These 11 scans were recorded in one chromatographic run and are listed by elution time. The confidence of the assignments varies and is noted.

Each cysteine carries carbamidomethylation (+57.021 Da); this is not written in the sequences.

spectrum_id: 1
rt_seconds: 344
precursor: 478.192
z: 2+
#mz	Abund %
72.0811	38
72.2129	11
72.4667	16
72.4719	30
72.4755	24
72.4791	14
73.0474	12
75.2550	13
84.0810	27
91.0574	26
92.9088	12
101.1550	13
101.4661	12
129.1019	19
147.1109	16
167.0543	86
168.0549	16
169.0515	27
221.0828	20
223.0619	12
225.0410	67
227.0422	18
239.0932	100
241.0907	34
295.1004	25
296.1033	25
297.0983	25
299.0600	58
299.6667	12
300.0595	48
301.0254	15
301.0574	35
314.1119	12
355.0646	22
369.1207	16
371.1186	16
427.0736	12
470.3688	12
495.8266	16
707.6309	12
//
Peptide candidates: no peptide assigned

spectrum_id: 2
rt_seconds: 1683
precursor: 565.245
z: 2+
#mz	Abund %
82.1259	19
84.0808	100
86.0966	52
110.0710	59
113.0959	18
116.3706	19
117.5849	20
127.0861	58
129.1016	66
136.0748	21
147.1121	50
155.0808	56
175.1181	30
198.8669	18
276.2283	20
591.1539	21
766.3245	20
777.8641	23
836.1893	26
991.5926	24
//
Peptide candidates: unidentified

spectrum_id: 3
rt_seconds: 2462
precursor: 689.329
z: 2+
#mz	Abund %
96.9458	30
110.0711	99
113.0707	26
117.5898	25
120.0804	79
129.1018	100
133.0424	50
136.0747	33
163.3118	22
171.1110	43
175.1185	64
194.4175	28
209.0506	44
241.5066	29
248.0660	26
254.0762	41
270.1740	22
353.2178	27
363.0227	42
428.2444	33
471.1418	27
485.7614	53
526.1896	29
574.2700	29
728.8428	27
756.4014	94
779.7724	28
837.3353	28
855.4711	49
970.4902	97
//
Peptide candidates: no reliable match

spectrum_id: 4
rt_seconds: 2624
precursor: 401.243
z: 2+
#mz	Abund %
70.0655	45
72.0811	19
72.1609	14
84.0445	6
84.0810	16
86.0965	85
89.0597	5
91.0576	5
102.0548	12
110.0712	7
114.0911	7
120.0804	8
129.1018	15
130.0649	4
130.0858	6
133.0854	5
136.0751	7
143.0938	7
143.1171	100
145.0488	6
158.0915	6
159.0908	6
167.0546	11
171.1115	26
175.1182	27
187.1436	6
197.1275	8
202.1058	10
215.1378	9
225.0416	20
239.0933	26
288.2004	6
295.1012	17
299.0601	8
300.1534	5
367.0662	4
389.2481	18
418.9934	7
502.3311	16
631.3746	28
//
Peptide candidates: {"GLEITLR": "85%"}
PTMs: none
Matched intensity: 55%
Residues whose order the peaks leave open: G1-L2
Annotation: 143.1171: a2, 86.0965: immonium L/I, 631.3746: y5, 175.1182: y1, 171.1115: b2, 389.2481: y3, 502.3311: y4, 102.0548: immonium E, 215.1378: IT internal, 197.1275: IT-H2O internal, 187.1436: IT-CO internal, 288.2004: y2, 158.0915: y1-NH3, 84.0445: immonium E-H2O, 300.1534: b3

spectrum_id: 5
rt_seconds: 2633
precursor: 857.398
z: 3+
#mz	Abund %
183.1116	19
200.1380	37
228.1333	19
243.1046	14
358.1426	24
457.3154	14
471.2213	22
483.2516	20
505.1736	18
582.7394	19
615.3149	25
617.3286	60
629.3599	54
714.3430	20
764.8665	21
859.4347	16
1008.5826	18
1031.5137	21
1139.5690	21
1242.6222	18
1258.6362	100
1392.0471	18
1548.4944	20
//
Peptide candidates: none found

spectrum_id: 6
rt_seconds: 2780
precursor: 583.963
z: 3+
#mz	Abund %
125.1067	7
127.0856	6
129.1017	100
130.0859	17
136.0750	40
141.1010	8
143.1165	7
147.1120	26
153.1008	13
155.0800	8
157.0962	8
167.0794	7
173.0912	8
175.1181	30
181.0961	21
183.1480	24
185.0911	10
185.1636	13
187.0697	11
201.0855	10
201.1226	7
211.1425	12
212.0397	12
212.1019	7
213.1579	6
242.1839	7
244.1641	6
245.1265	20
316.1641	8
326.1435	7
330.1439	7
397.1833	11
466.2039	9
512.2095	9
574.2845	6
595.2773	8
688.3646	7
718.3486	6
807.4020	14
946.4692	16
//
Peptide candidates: unknown

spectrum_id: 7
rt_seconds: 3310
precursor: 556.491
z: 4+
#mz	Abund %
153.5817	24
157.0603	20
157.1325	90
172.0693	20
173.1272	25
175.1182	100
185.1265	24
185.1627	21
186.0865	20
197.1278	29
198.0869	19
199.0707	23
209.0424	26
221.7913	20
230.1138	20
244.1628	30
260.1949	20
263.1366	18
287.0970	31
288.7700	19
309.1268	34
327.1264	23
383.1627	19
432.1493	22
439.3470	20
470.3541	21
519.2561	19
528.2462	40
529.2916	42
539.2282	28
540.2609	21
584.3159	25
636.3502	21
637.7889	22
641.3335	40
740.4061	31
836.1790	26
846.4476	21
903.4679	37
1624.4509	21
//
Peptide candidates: unidentified

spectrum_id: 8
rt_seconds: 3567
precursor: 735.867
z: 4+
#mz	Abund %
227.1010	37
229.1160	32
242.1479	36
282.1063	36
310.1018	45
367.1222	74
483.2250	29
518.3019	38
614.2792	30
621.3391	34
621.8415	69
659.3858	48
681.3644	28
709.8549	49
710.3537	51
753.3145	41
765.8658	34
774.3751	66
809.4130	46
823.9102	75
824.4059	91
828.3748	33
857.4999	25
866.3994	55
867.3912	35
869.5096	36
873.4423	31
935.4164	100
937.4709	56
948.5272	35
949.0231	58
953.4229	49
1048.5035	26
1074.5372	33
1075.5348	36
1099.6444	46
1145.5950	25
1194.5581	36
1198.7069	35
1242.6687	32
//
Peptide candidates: unknown

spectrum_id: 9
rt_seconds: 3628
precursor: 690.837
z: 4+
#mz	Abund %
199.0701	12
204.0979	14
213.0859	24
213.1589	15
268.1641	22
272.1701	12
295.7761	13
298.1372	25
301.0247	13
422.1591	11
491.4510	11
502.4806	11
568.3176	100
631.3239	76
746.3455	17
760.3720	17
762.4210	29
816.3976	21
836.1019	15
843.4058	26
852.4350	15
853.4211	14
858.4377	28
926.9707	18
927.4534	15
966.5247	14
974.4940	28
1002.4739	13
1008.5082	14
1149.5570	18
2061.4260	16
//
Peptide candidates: {"DAQPAVYYHTIEYRVPSSDPQAPR": "60%"}
Annotation: 568.3176: y5, 858.4377: y15²⁺, 268.1641: PAV internal, 926.9707: y16²⁺, 1008.5082: y17²⁺, 272.1701: y2

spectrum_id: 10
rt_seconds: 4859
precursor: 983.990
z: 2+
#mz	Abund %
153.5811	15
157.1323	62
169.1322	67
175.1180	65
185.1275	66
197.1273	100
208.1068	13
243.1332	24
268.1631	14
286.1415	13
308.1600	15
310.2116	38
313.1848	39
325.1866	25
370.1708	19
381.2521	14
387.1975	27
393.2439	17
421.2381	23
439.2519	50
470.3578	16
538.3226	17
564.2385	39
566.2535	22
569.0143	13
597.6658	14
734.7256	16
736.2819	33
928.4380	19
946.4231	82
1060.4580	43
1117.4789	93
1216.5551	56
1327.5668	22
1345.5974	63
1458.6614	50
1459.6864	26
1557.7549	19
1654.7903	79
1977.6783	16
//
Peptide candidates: unknown

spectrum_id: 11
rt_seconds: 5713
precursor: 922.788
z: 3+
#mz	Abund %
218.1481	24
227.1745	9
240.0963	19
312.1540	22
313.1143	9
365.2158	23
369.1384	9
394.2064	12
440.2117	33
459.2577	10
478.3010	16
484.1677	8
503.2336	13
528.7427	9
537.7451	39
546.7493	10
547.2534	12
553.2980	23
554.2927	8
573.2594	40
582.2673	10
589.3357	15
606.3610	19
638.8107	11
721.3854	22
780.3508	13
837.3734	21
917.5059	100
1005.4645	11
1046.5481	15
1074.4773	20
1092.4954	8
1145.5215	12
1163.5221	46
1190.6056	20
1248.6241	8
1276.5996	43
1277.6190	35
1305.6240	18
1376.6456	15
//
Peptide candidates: unassigned

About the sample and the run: The sample comes from Nitrospira moscoviensis. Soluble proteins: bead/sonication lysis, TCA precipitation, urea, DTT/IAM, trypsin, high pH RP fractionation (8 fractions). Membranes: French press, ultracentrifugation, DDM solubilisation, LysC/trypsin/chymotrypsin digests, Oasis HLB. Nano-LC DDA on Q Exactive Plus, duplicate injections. Recorded for this sample: run type: fraction series; strain: M-1; genome: NZ_CP011801.1; material: cells; medium: NOB mineral salts medium with nitrite; setting: membrane bioreactor, steady state; extract: soluble protein fraction, high pH reversed-phase fractionated; fraction: high pH fraction 4. Cleaved with trypsin.